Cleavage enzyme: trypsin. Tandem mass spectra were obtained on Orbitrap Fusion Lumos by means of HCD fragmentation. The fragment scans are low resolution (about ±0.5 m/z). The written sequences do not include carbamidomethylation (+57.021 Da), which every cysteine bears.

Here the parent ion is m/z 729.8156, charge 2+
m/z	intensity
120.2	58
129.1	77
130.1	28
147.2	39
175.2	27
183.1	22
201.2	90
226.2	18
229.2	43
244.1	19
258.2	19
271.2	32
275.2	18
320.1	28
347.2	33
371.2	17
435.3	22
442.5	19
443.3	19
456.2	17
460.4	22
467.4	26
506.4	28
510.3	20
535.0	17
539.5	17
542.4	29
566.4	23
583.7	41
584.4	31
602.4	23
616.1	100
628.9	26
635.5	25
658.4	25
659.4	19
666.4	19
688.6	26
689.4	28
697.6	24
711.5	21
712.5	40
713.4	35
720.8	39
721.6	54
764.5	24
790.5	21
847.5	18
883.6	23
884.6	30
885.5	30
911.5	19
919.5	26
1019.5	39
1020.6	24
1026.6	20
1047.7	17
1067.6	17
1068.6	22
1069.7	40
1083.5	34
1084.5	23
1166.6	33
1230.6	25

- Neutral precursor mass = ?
  Mass (neutral) 1457.617 Da, computed as (m/z − 1.00728) × 2.

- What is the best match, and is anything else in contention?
  EVFGDM[Oxidation]EEACKK, probability 0.99

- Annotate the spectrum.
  [(147.2, "y1+"), (275.2, "y2+"), (435.3, "y3+"), (506.4, "y4+"), (635.5, "y5+"), (764.5, "y6+"), (911.5, "y7+"), (456.2, "y7++"), (1026.6, "y8+"), (1083.5, "y9+"), (542.4, "y9++"), (1230.6, "y10+"), (616.1, "y10++"), (229.2, "b2+"), (129.1, "y1-H2O+"), (258.2, "y2-NH3+"), (1166.6, "b10-H2O+"), (201.2, "a2+"), (720.8, "precursor-H2O++"), (120.2, "F immonium"), (1084.5, "y9+ M+1")]

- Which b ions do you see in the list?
  b2.